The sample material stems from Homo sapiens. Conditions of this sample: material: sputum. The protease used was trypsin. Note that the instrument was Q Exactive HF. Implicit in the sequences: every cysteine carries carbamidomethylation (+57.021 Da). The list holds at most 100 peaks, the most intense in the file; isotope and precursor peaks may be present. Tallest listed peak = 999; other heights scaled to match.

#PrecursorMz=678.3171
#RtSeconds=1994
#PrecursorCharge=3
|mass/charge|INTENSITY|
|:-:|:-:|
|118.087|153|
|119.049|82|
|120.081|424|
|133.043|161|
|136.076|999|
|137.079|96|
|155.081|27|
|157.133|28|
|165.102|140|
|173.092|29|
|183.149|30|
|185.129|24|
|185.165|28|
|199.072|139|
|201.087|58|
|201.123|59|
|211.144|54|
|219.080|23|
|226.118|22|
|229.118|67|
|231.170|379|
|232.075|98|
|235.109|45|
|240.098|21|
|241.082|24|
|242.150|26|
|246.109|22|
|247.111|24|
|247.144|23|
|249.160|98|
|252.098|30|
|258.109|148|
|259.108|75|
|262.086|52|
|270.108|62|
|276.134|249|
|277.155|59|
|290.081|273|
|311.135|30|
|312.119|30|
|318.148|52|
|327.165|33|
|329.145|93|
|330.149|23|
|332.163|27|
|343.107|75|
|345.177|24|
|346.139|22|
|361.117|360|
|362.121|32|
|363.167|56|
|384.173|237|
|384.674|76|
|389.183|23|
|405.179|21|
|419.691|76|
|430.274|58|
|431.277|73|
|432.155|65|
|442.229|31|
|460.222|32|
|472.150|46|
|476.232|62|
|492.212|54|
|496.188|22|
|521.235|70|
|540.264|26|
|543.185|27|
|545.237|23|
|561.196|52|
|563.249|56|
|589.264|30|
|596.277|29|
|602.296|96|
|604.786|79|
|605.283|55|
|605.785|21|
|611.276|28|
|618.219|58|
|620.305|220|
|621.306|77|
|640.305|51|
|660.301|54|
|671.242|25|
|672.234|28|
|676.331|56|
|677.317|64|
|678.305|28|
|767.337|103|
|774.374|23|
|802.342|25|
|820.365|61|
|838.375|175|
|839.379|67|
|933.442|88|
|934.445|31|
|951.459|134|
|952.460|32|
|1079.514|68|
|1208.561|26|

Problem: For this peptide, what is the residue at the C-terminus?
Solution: Valine, V.

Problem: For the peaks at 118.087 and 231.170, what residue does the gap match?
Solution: The spacing of 113.083 matches leucine or isoleucine (L/I), whose residue mass is 113.084.

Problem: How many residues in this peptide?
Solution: It has 18 residues.

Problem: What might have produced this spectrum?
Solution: FQSSAVM[Oxidation]ALQEACEAYLV
Confidence in the match: near certain

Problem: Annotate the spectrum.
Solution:
136.076 → Y immonium
120.081 → F immonium
231.170 → y2
361.117 → internal-EAC
290.081 → internal-CE
276.134 → b2
620.305 → b6
838.375 → b8
133.043 → C(cam) immonium
118.087 → y1
258.109 → internal-QE
951.459 → b9
767.337 → b7
249.160 → internal-YL-CO
232.075 → internal-AC
602.296 → b6-H2O
137.079 → Y immonium iso1
329.145 → internal-QEA
933.442 → b9-H2O
621.306 → b6 iso1
343.107 → internal-EAC-H2O
259.108 → b2-NH3
521.235 → b5
1079.514 → b10
839.379 → b8 iso1
432.155 → internal-ACEA
820.365 → b8-H2O
277.155 → internal-YL
201.087 → internal-EA
363.167 → b3
318.148 → internal-AVM[Oxidation]
262.086 → internal-CE-CO
235.109 → internal-AY
460.222 → internal-M[Oxidation]ALQ
362.121 → internal-EAC iso1
952.460 → b9 iso1
442.229 → internal-ALQE
934.445 → b9-H2O iso1
311.135 → internal-QEA-H2O
173.092 → internal-EA-CO
157.133 → internal-AL-CO
332.163 → internal-M[Oxidation]AL
242.150 → internal-LQ
1208.561 → b11
247.111 → internal-VM[Oxidation]
185.129 → internal-AL
345.177 → internal-SSAV
330.149 → internal-QEA iso1
219.080 → internal-M[Oxidation]A
774.374 → b8-CH4SO
389.183 → internal-AVM[Oxidation]A
246.109 → internal-SSA
346.139 → b3-NH3
240.098 → internal-QE-H2O
405.179 → internal-SAVM[Oxidation]

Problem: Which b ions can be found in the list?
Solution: b2, b3, b5, b6, b7, b8, b9, b10 and b11.